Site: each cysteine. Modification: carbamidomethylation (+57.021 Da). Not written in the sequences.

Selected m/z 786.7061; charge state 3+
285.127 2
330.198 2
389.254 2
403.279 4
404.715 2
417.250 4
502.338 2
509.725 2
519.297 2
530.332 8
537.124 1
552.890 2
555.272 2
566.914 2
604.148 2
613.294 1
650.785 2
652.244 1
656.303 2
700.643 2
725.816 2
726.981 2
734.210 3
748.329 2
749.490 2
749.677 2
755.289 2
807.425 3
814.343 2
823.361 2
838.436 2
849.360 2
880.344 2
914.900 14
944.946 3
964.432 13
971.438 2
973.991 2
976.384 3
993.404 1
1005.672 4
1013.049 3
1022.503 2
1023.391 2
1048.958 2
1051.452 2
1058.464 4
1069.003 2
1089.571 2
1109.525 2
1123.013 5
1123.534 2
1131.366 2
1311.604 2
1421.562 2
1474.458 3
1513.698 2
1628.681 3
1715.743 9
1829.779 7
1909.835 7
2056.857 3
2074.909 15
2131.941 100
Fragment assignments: {"IGFV internal": 417.25, "a5": 502.34, "b5": 530.33, "y9 2+": 555.27, "y11 2+": 656.30, "y13-NH3 2+": 748.33, "y6": 807.43, "y14 2+": 814.34, "y15-NH3 2+": 849.36, "y16 2+": 914.90, "y17 2+": 964.43, "y8": 1022.50, "y9": 1109.53, "y20 2+": 1123.01, "y11": 1311.60, "y17-H2O": 1909.84, "y18": 2074.91, "y19": 2131.94}
First choice: IIGFVNSDSNSDSNTNFHYVK 99%
Modified residues: none | Chemical formula: C103H152N28O36 | Monoisotopic mass: 2357.0924 Da | Backbone bonds with an ion: 10 of 20 | From protein: Sugar phosphotransferase (Fjoh_0290, A5FN96) | Order not fixed by the main ion series: N6-S7, D8-N10, S11-D12, N14-T15, N16-K21

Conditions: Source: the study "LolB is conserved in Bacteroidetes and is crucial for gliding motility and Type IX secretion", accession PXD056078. The sample originates from Flavobacterium johnsoniae. Cleavage enzyme: trypsin. Mass spectrometer used: timsTOF Pro.